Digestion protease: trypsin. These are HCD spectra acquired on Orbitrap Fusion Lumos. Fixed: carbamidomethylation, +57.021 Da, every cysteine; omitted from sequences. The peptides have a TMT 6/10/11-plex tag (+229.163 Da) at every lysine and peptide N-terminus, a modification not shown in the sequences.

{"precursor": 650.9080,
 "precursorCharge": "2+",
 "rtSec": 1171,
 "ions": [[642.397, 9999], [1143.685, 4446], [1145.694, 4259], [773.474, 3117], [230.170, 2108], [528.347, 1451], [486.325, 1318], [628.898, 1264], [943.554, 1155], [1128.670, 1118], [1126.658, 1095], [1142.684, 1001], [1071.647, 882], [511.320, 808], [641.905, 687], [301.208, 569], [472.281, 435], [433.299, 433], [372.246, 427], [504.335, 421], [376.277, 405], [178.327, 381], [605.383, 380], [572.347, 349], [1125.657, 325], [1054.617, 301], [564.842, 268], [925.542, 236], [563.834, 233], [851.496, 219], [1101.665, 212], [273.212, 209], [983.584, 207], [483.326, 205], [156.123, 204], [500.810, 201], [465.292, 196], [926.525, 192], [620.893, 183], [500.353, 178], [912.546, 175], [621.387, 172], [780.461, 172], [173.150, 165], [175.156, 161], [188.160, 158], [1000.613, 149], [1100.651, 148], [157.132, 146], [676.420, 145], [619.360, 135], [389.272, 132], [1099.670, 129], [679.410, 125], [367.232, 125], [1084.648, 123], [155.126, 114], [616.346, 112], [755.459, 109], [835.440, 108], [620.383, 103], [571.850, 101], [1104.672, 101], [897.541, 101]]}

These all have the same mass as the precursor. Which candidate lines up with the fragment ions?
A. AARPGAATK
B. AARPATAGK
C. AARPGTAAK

Answer: B
b and y ions matched to peaks: 10 for A, 13 for B and 10 for C.

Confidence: 99%
Fragment ions: 230.170 (whole tag), 273.212 (a1), 301.208 (b1), 372.246 (b2), 376.277 (y1), 433.299 (y2), 465.292 (y7^2+), 486.325 (y3-18), 500.353 (a3), 500.810 (y8^2+), 504.335 (y3), 511.320 (b3-17), 528.347 (b3), 605.383 (y4), 641.905 (prec-18^2+), 642.397 (prec-17^2+), 676.420 (y5), 679.410 (b5-17), 755.459 (y6-18), 773.474 (y6), 780.461 (b6-17), 851.496 (b7-17), 912.546 (y7-17), 925.542 (b8), 983.584 (y8-17), 1000.613 (y8)